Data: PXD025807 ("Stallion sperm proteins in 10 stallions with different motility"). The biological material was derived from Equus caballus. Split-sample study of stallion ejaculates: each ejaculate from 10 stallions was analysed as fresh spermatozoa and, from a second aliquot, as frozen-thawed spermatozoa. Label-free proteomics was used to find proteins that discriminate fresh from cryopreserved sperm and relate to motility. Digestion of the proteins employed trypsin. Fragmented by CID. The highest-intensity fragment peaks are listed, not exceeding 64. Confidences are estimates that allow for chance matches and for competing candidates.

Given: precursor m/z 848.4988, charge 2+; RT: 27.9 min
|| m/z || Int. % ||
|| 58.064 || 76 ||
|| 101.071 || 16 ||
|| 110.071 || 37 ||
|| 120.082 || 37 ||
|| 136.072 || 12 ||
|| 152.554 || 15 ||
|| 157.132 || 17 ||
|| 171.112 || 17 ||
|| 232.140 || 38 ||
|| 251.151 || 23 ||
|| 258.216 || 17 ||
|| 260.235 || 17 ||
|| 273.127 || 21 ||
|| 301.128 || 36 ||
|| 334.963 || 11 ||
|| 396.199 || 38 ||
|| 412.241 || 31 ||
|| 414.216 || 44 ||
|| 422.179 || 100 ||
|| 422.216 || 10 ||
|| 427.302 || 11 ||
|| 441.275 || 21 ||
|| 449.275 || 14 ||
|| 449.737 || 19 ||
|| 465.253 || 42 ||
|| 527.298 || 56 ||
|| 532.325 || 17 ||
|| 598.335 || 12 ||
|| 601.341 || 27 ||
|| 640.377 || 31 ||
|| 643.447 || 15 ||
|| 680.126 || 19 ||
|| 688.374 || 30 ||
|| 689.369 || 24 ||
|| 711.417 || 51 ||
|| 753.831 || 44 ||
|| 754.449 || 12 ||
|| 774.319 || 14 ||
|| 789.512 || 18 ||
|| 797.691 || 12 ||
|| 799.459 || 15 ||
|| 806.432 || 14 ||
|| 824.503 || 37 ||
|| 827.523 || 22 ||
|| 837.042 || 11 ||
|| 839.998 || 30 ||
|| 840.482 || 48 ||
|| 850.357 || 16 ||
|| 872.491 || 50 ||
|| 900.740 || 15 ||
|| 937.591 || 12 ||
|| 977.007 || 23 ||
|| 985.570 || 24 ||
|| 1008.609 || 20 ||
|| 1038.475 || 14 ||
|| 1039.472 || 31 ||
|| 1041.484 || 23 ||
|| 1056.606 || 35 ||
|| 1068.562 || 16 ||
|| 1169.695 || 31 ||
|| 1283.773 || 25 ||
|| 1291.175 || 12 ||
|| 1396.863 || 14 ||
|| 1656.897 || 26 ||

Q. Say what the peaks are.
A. 101.071 [immonium Q], 110.071 [immonium H], 232.140 [y2], 301.128 [b2], 396.199 [b3-H2O], 414.216 [b3], 527.298 [b4], 601.341 [y5], 640.377 [b5], 688.374 [y6], 711.417 [b6], 824.503 [b7], 839.998 [p-NH3++], 872.491 [y8], 937.591 [b8], 985.570 [y9], 1008.609 [b9], 1056.606 [y10], 1169.695 [y11]

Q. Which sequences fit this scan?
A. HYLLLAIIASQQIGR - 99%

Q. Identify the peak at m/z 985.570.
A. Assignment for m/z 985.570: y9, i.e. the last 9 residues (IIASQQIGR), charge 1+.

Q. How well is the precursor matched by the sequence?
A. m/z calculated: 848.4989. Resulting error: -0.1 ppm.